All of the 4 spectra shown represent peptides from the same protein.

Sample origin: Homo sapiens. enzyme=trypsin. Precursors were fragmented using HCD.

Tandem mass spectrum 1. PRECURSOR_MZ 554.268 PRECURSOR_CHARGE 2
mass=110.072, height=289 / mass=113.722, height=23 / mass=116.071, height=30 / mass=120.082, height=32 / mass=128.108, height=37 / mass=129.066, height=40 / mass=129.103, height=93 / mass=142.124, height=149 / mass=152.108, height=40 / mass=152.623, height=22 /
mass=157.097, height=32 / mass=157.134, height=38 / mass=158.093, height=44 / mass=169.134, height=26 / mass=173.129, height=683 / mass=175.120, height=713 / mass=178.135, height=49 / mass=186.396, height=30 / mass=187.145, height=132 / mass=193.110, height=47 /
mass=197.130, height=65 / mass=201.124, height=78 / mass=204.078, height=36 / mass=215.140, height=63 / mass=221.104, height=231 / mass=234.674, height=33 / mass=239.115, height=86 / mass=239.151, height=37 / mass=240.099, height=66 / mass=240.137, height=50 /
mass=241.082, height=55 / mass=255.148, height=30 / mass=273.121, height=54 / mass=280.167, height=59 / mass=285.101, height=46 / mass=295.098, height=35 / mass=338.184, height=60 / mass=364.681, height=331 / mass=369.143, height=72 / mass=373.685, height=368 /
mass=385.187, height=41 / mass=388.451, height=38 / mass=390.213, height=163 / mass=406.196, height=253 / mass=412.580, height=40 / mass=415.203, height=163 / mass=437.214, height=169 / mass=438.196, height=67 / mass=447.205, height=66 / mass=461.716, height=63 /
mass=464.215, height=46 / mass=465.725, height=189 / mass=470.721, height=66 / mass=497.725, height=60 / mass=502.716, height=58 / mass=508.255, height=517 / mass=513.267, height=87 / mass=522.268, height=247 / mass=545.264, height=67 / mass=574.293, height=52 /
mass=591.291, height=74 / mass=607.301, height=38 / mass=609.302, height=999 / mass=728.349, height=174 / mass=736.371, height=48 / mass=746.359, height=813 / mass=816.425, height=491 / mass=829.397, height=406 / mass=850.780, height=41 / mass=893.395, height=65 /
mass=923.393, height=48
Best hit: LTM(ox)HTAFDR
Estimated confidence: 99%
What each peak is: 175.120 [y1 +R]; 437.214 [y3 +FD]; 508.255 [y4 +A]; 609.302 [y5 +T]; 746.359 [y6 +H]; 373.685 [y6^2]; 893.395 [y7 +M(ox)]; 447.205 [y7^2]; 497.725 [y8^2 +T]; 215.140 [b2 +LT]; 158.093 [y1-NH3]; 273.121 [y2-NH3]; 591.291 [y5-H2O]; 728.349 [y6-H2O]; 364.681 [y6-H2O^2]; 829.397 [y7-CH4SO]; 415.203 [y7-CH4SO^2]; 438.196 [y7-H2O^2]; 465.725 [y8-CH4SO^2]; 197.130 [b2-H2O]; 187.145 [a2]; 522.268 [parent-CH4SO^2]; 545.264 [parent-H2O^2]; 221.104 [HT-H2O internal]; 239.115 [HT internal]; 285.101 [M(ox)H internal]; 110.072 [imm(H)]; 120.082 [imm(F)]

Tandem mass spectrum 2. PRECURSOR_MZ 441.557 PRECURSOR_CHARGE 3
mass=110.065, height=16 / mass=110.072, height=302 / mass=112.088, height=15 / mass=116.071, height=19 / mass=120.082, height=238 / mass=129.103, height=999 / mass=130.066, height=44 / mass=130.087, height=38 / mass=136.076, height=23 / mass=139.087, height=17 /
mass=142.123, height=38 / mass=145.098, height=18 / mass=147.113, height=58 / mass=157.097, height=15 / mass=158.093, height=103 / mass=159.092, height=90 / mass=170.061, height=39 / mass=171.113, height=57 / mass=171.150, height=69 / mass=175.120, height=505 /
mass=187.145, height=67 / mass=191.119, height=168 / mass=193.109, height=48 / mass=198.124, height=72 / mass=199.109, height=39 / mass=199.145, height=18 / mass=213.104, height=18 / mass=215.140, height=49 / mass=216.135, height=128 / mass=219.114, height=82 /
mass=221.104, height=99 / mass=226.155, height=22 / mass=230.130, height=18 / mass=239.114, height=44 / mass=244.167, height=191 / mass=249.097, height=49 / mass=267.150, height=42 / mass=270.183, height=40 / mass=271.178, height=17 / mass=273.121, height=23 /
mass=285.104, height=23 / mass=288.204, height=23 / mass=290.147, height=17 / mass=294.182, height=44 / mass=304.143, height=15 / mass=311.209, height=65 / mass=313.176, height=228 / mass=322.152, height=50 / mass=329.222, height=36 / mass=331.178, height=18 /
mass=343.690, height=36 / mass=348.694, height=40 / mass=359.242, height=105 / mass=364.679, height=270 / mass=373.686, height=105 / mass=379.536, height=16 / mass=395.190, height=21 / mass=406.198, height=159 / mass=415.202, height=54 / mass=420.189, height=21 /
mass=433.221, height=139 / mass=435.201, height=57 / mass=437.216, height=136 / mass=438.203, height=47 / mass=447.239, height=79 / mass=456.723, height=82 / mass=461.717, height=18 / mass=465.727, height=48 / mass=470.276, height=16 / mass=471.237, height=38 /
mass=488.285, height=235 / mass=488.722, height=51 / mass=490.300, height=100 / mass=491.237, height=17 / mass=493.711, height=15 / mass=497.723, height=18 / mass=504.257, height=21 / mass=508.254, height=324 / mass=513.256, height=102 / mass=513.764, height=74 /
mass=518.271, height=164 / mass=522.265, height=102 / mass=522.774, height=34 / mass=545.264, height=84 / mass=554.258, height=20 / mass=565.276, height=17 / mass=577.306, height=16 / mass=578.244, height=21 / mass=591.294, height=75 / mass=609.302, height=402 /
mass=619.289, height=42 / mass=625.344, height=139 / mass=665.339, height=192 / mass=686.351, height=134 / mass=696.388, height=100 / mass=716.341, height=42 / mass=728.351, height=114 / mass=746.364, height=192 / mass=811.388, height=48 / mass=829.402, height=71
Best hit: SKLTM(ox)HTAFDR
Estimated confidence: 98%
What each peak is: 175.120 [y1 +R]; 290.147 [y2 +D]; 437.216 [y3 +F]; 219.114 [y3^2]; 508.254 [y4 +A]; 609.302 [y5 +T]; 746.364 [y6 +H]; 373.686 [y6^2]; 497.723 [y8^2 +TM(ox)]; 554.258 [y9^2 +L]; 216.135 [b2 +SK]; 329.222 [b3 +L]; 577.306 [b5 +TM(ox)]; 158.093 [y1-NH3]; 273.121 [y2-NH3]; 420.189 [y3-NH3]; 591.294 [y5-H2O]; 728.351 [y6-H2O]; 364.679 [y6-H2O^2]; 829.402 [y7-CH4SO]; 438.203 [y7-H2O^2]; 465.727 [y8-CH4SO^2]; 488.722 [y8-H2O^2]; 522.265 [y9-CH4SO^2]; 545.264 [y9-H2O^2]; 198.124 [b2-H2O]; 199.109 [b2-NH3]; 311.209 [b3-H2O]; 110.072 [imm(H)]; 112.088 [imm(R-NH3)]; 120.082 [imm(F)]

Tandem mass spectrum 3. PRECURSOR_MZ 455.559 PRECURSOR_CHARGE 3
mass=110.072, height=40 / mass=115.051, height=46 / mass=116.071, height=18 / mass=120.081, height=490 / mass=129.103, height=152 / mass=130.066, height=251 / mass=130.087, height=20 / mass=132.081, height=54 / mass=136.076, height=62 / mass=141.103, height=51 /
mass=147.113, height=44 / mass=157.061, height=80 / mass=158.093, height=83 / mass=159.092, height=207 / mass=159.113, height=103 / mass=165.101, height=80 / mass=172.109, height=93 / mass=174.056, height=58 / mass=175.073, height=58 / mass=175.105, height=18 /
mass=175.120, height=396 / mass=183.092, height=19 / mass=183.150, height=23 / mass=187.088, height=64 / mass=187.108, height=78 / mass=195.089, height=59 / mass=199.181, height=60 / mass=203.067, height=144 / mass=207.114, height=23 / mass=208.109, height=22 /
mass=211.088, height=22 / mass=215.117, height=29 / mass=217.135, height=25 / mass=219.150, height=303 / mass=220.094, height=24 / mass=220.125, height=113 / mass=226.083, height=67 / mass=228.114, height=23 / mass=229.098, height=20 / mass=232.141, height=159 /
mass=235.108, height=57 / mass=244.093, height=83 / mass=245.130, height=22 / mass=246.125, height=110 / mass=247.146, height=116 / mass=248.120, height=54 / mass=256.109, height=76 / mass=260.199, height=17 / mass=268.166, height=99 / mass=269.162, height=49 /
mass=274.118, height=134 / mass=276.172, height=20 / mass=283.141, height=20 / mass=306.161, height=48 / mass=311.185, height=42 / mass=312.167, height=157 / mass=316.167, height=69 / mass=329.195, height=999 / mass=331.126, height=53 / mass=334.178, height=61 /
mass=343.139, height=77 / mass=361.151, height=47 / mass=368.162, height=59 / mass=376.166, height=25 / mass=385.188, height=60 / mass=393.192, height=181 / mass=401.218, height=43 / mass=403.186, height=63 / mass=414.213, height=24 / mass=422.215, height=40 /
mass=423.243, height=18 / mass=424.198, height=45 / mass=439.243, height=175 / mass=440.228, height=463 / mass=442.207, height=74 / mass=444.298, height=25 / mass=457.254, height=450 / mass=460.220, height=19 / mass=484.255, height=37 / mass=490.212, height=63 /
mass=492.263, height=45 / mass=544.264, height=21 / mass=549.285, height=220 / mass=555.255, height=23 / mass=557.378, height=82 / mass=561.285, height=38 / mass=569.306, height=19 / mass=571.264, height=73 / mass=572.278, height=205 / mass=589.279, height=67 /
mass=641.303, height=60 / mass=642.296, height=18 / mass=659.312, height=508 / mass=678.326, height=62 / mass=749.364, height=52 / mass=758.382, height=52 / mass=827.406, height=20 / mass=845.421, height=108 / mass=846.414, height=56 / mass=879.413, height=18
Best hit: VFSWSVSDQPGR
Estimated confidence: 99%
What each peak is: 175.120 [y1 +R]; 232.141 [y2 +G]; 329.195 [y3 +P]; 165.101 [y3^2]; 457.254 [y4 +Q]; 572.278 [y5 +D]; 659.312 [y6 +S]; 758.382 [y7 +V]; 845.421 [y8 +S]; 247.146 [b2 +VF]; 334.178 [b3 +S]; 158.093 [y1-NH3]; 215.117 [y2-NH3]; 311.185 [y3-H2O]; 312.167 [y3-NH3]; 439.243 [y4-H2O]; 440.228 [y4-NH3]; 555.255 [y5-NH3]; 641.303 [y6-H2O]; 827.406 [y8-H2O]; 316.167 [b3-H2O]; 589.279 [b5-H2O]; 219.150 [a2]; 159.113 [SV-CO internal]; 175.073 [SD-CO internal]; 187.108 [SV internal]; 203.067 [SD internal]; 207.114 [FS-CO internal]; 235.108 [FS internal]; 244.093 [DQ internal]; 246.125 [SW-CO internal]; 256.109 [SW-H2O internal]; 274.118 [SW internal]; 283.141 [QPG internal]; 331.126 [SDQ internal]; 343.139 [SWS-H2O internal]; 361.151 [SWS internal]; 460.220 [SWSV internal]; 120.081 [imm(F)]; 159.092 [imm(W)]
Likely also present: FKFPPAEGVSMR, charge 3, m/z 455.91; its peaks: 276.172 [b2]; 306.161 [y2]; 393.192 [y3]; 423.243 [b3]; 492.263 [y4]; 549.285 [y5]; 678.326 [y6]; 749.364 [y7]; 846.414 [y8]

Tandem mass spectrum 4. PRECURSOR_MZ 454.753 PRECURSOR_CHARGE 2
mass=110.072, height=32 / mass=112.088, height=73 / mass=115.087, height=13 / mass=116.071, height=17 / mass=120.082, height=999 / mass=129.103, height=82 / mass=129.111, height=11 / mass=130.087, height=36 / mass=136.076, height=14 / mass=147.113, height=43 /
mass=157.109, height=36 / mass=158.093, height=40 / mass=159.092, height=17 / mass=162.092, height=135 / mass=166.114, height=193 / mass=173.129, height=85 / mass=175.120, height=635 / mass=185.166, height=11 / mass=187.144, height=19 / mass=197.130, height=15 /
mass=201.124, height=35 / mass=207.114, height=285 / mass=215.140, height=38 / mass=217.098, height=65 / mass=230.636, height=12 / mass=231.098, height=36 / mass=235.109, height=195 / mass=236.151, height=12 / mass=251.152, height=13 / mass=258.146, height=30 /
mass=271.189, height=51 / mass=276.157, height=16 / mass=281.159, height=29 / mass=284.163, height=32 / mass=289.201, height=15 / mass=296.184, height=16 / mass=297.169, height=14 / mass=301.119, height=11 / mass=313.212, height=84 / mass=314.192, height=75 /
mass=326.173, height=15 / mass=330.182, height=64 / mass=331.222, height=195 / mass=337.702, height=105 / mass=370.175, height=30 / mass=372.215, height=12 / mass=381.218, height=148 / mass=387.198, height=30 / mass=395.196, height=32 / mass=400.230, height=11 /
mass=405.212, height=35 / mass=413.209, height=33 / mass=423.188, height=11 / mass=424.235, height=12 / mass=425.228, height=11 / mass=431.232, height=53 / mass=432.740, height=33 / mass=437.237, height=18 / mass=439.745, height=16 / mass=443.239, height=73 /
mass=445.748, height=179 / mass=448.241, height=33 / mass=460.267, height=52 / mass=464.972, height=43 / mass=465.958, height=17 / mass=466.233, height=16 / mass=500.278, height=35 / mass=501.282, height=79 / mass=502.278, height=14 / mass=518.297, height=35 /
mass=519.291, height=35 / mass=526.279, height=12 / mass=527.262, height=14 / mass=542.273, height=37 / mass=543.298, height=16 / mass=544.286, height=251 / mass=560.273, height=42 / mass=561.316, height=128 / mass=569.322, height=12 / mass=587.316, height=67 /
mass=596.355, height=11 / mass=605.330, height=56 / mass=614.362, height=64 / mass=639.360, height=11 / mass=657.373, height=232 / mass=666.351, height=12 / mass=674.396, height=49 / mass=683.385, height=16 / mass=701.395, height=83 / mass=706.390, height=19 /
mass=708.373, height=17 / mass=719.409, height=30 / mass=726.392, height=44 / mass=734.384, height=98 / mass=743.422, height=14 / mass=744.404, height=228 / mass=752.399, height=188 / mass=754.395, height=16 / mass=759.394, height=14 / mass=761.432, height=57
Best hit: FSLTERR
Estimated confidence: 99%
What each peak is: 175.120 [y1 +R]; 331.222 [y2 +R]; 460.267 [y3 +E]; 561.316 [y4 +T]; 281.159 [y4^2]; 674.396 [y5 +L]; 337.702 [y5^2]; 761.432 [y6 +S]; 381.218 [y6^2]; 235.109 [b2 +FS]; 734.384 [b6]; 157.109 [y1-H2O]; 158.093 [y1-NH3]; 313.212 [y2-H2O]; 314.192 [y2-NH3]; 443.239 [y3-NH3]; 543.298 [y4-H2O]; 544.286 [y4-NH3]; 657.373 [y5-NH3]; 743.422 [y6-H2O]; 744.404 [y6-NH3]; 372.215 [y6-H2O^2]; 217.098 [b2-H2O]; 330.182 [b3-H2O]; 431.232 [b4-H2O]; 560.273 [b5-H2O]; 207.114 [a2]; 706.390 [a6]; 445.748 [parent-H2O^2]; 173.129 [SL-CO internal]; 187.144 [LT-CO internal]; 197.130 [LT-H2O internal]; 201.124 [SL internal]; 215.140 [LT internal]; 231.098 [TE internal]; 387.198 [TER internal]; 112.088 [imm(R-NH3)]; 120.082 [imm(F)]

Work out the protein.
WD repeat and FYVE domain-containing protein 3 (WDFY3, Q8IZQ1).